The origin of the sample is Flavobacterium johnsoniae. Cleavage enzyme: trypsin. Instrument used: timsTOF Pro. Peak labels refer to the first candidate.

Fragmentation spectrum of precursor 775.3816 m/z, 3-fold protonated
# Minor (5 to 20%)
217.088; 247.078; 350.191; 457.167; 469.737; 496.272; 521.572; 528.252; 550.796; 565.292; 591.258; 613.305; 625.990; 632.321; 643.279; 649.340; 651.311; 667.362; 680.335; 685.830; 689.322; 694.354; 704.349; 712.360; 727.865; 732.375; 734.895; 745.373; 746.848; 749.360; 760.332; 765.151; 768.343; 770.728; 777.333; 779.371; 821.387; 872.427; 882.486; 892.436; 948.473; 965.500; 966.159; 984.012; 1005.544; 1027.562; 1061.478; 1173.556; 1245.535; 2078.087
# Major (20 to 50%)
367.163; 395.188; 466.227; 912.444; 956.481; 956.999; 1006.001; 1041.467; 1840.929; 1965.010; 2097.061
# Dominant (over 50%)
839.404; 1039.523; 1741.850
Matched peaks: 839.404: y7+ | 1741.850: y15+ | 1039.523: y9+ | 1840.929: y16+ | 466.227: b5-H2O+ | 395.188: b4-H2O+ | 956.481: y17++ | 912.444: y16-NH3++ | 1041.467: b10-H2O+ | 1006.001: y18++ | 821.387: y7-H2O+ | 643.279: y5+ | 528.252: y4+ | 732.375: y20+++ | 565.292: b6-H2O+ | 247.078: internal MD | 469.737: y8++
Candidate sequences:
* EPSVAVTMDELLTVPVDHESR [0.90]
PTMs: none | Monoisotopic mass: 2323.1366 Da | Error: -5.8 ppm | Bonds covered: 10 of 20 | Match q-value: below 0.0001 | From protein: AAA ATPase, central domain protein (Fjoh_3059, A5FFF0) | Protein positions: 51-71 | Species: Flavobacterium johnsoniae | Measured neutral mass: 2323.123 Da